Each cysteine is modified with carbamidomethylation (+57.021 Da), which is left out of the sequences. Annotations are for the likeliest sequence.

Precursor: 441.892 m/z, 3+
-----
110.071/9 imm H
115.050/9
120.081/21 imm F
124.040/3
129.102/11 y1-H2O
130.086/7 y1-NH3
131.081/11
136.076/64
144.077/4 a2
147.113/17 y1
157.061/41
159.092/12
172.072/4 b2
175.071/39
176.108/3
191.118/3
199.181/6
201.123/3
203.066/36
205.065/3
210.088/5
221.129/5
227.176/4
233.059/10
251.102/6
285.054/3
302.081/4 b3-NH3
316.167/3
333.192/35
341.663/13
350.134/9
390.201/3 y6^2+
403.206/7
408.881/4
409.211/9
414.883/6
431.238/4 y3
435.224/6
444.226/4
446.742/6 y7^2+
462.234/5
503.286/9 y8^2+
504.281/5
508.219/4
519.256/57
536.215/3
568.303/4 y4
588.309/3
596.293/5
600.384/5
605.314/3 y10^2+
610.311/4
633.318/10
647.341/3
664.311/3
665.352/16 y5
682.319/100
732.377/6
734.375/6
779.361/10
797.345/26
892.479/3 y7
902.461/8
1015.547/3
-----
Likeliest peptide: NGM[+15.9949]LLNPHFHK (very high)
Mods: oxidation on M3
Monoisotopic mass: 1322.6554 Da
Intensity explained: 17%
Backbone bonds with an ion: 9 of 10
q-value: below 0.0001
Taxon: Scophthalmus maximus
Neutral mass: 1322.654 Da
Probable co-eluting peptide: SDYGEWK [z=2] - b2 203.066 | y2 333.192 | y3 462.234 | y4 519.256 | y5 682.319 | y6 797.345

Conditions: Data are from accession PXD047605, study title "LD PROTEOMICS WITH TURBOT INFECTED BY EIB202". The biological material was derived from Scophthalmus maximus. Sample details: material: liver lipid droplets; time: 48 hours post-injection; treatment: PBS injection (control). Proteins were subjected to digestion with trypsin. Peptides were fragmented with HCD and the spectra were recorded on Q Exactive HF.